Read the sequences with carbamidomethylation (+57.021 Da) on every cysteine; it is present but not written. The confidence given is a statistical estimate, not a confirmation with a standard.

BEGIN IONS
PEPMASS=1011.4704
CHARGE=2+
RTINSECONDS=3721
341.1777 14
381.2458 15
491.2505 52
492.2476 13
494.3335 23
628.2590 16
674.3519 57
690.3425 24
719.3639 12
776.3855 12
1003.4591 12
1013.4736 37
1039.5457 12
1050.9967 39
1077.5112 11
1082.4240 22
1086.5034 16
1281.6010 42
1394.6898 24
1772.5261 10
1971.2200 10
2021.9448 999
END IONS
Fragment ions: y7 (719.3639), y8 +G (776.3855), y13 (1281.6010), y14 +I (1394.6898), b5 (628.2590), parent (2021.9448)
Proposed peptide: YSDYVITEAGFGSDLGAEK (60%) / other (40%)

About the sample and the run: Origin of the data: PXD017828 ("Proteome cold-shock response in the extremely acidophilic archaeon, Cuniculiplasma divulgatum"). The sample was sourced from Cuniculiplasma divulgatum. Recorded for this sample: strain: S5 (JCM 30642T); material: cells; medium: modified DSMZ medium 88. Proteins were cut into peptides with trypsin.